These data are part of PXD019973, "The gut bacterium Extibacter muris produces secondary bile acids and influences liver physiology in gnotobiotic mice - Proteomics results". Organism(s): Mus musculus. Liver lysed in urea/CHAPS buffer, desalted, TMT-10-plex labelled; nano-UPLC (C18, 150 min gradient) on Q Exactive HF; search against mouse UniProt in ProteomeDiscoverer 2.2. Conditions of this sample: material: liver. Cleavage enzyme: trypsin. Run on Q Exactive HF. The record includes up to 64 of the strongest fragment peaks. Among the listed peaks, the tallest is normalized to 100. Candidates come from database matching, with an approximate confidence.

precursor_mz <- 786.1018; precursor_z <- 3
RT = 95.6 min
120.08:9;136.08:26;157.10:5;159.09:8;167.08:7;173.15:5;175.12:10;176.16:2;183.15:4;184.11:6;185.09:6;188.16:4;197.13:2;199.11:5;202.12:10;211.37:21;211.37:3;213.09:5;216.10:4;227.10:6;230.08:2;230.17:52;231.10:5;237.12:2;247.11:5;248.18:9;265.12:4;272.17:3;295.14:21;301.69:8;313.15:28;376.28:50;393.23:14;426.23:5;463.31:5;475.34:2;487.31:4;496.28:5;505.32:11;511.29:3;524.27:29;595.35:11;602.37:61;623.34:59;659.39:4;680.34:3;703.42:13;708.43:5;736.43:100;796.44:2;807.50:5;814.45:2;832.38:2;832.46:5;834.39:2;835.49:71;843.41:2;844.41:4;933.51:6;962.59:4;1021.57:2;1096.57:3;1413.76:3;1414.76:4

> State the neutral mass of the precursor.
2355.284 Da, which is the difference m/z − 1.00728 multiplied by 3.

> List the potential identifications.
[+229.1629]-YMVLVPSQLYTETPEK[+229.1629] - firm, 99%

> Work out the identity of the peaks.
136.08 imm(Y); 157.10 int(PS-CO); 167.08 int(PS-H2O); 185.09 int(PS); 197.13 int(VP); 199.11 int(TP); 213.09 int(TE-H2O); 216.10 int(SQ); 227.10 int(PE); 230.17 cleaved tag; 231.10 int(TE); 237.12 int(YT-CO); 247.11 int(YT-H2O); 265.12 int(YT); 295.14 int(PSQ-H2O); 301.69 y_3++; 313.15 int(PSQ); 376.28 y_1; 393.23 b_1; 426.23 int(PSQL); 487.31 y_2-H2O; 496.28 a_2; 505.32 y_2; 524.27 b_2; 595.35 a_3; 602.37 y_3; 623.34 b_3; 703.42 y_4; 708.43 a_4; 736.43 b_4; 807.50 a_5; 814.45 y_5-H2O; 832.46 y_5; 835.49 b_5; 933.51 y_6; 1096.57 y_7

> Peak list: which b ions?
b1, b2, b3, b4 and b5.

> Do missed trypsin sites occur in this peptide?
No missed cleavages.

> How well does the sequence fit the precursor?
Theoretical m/z = 786.1007, thus error = +1.4 ppm.

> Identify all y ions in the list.
y1, y2, y3, y4, y5, y6 and y7.